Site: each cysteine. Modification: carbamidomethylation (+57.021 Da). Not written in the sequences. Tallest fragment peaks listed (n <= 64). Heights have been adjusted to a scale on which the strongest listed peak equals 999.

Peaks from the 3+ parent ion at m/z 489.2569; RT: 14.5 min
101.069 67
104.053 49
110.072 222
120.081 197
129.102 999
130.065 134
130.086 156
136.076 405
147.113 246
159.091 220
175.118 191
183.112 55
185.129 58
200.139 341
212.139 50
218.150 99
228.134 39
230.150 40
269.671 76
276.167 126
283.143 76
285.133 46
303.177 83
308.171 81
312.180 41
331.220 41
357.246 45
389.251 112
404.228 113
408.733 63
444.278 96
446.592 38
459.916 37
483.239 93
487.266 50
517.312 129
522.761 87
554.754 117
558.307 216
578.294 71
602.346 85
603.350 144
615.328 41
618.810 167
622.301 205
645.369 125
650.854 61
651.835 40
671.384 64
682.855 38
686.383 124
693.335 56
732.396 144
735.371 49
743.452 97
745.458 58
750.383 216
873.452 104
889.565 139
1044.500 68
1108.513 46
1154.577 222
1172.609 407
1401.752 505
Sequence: TKKPM[+15.9949]ELAM[+15.9949]WAK
Confidence in the match: 99%
Modified residues: oxidation on M5 and oxidation on M9
Calculated monoisotopic mass: 1464.7469 Da
Mass error: +1.3 ppm
Bonds covered: 7 of 11
Source protein: Uncharacterized protein (SMACR_09166, A0A8S8ZWZ9)
Organism: Sordaria macrospora
Precursor neutral mass: 1464.749 Da
Peak annotations: Imm-M = 104.053, y1-18 = 129.102, y1-17 = 130.086, y1 = 147.113, Imm-W = 159.091, y2-18 = 200.139, b2-18 = 212.139, y2 = 218.150, b2 = 230.150, y3 = 404.228, y4-64 = 487.266, b9-18(2+) = 522.761, y5-64 = 558.307, y10(2+) = 618.810, y5 = 622.301, y11-64(2+) = 650.854, y6-64 = 671.384, y11(2+) = 682.855, y9 = 1108.513, y10-64 = 1172.609
Further peaks fit a co-eluting peptide: FKQAQMSQQITR, 3+, precursor 489.26. Ions: y1 = 175.118, y2 = 276.167, y3 = 389.251, y4 = 517.312, y5 = 645.369, y6 = 732.396

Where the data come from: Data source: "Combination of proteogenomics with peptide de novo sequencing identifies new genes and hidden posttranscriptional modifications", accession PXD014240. Derived from Sordaria macrospora. The sample: strain: R19027 (wild type); genotype: wild type; genome: PRJNA391581; material: mycelium; time: 7 days; medium: BMM liquid medium; method: trypsin digestion, pH 8. Proteins were subjected to digestion with trypsin.